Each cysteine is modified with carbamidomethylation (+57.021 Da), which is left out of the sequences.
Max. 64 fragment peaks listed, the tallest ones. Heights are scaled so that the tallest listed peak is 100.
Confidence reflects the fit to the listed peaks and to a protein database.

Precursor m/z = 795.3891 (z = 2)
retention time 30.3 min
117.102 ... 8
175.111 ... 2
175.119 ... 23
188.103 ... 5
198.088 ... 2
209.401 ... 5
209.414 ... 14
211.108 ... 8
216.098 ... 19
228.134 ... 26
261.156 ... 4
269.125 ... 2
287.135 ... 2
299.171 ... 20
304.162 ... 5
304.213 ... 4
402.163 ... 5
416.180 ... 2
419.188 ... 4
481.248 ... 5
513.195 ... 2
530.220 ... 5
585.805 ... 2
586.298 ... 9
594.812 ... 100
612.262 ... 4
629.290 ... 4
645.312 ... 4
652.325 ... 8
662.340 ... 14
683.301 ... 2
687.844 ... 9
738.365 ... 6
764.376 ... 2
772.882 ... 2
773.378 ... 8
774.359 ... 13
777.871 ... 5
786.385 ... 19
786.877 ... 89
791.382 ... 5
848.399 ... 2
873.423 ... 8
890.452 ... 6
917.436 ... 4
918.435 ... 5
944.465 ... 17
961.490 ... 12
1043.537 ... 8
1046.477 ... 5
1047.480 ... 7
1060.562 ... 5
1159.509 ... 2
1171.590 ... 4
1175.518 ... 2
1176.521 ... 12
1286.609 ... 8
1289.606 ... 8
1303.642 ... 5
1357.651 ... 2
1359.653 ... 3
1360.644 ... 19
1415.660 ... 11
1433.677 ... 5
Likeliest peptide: NTADQVAVEAMRER
Chance of being right: 0.99
Mods: none; Molecular formula: C63H108N22O24S; Calculated monoisotopic mass: 1588.7628 Da; Error: +0.6 ppm; Bonds covered: 11 of 13; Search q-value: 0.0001; Source protein: D-fructose 1,6-bisphosphatase class 2/sedoheptulose 1,7-bisphosphatase (slr2094, P73922); Organism: Synechocystis sp.; Order taken from the database: A10-R12
Marked peaks: 175.119 = y1+ | 188.103 = a2+ | 198.088 = b2-H2O+ | 216.098 = b2+ | 269.125 = b3-H2O+ | 287.135 = b3+ | 304.162 = y2+ | 402.163 = b4+ | 416.180 = internal TADQ | 481.248 = y8++ | 513.195 = b5-NH3+ | 530.220 = b5+ | 585.805 = y10-H2O++ | 586.298 = y10-NH3++ | 594.812 = y10++ | 612.262 = b6-NH3+ | 629.290 = b6+ | 645.312 = y5-NH3+ | 652.325 = y11++ | 662.340 = y5+ | 683.301 = b7-NH3+ | 687.844 = y12++ | 738.365 = y13++ | 773.378 = y6-H2O+ | 774.359 = y6-NH3+ | 786.385 = parent-H2O++ | 786.877 = parent-NH3++ | 791.382 = y6+ | 873.423 = y7-NH3+ | 890.452 = y7+ | 944.465 = y8-NH3+ | 961.490 = y8+ | 1043.537 = y9-NH3+ | 1060.562 = y9+ | 1171.590 = y10-NH3+ | 1286.609 = b12+ | 1303.642 = y11+ | 1357.651 = y12-NH3+ | 1415.660 = b13+
Likely co-fragmented peptide: VQALEEANNDLENK [z=2] - 228.134 = b2+ | 261.156 = y2+ | 299.171 = b3+ | 917.436 = y8+ | 1046.477 = y9+ | 1175.518 = y10+

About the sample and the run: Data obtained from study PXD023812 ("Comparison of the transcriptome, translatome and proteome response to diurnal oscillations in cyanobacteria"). Taxon: Synechocystis sp. PCC 6803 substr. GT-I. Experimental condition: strain: PCC 6803 substrain GT-I; material: cells; medium: BG-11; setting: turbidostat photobioreactor, artificial day-night light regime, 7% CO2. Digestion protease: trypsin. Spectra from Q Exactive HF, fragmentation method HCD.